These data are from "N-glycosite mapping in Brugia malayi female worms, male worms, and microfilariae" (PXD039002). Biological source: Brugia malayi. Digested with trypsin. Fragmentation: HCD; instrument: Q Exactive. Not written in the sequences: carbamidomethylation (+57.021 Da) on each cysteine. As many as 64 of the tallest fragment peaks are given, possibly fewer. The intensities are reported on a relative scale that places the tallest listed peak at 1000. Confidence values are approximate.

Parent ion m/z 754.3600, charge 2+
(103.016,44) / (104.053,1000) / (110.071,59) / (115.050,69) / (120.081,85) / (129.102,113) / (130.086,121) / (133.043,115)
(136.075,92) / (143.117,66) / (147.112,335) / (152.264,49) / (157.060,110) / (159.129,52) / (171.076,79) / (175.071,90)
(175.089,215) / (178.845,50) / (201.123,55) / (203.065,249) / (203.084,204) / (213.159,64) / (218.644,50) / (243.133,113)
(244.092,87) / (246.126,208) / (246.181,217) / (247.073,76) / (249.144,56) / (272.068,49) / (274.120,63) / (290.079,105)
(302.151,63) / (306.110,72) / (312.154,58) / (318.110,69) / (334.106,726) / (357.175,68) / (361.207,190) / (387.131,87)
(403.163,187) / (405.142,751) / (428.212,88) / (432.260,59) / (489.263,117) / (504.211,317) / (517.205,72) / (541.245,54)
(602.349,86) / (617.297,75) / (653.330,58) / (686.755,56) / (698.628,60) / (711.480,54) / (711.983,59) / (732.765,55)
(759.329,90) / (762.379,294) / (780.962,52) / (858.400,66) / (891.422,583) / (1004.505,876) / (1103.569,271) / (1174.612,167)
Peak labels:
147.112,y1 +K
246.181,y2 +V
361.207,y3 +D
489.263,y4 +Q
602.349,y5 +L
762.379,y6 +C
891.422,y7 +E
1004.505,y8 +L
1103.569,y9 +V
1174.612,y10 +A
653.330,y11++ +M
203.065,b2 +SD
334.106,b3 +M
405.142,b4 +A
504.211,b5 +V
617.297,b6 +L
129.102,y1-H2O
130.086,y1-NH3
387.131,b4-H2O
175.071,a2
306.110,a3
175.089,int. MA-CO
203.084,int. MA
213.159,int. VL
243.133,int. LE
244.092,int. QD
246.126,int. CL-CO
247.073,int. DM
272.068,int. EC-H2O
274.120,int. CL
290.079,int. EC
302.151,int. MAV
318.110,int. DMA
357.175,int. LQD
403.163,int. LEC
517.205,int. CLQD
104.053,Imm-M
133.043,Imm-C(cam)
Assignment: SDMAVLECLQDVK
ID confidence: high, 99%
PTMs: only the fixed ones
Protein: Bm3368, isoform a (Bm3368, A0A0J9XWM0)
Location: 105-117
Precursor neutral mass: 1506.705 Da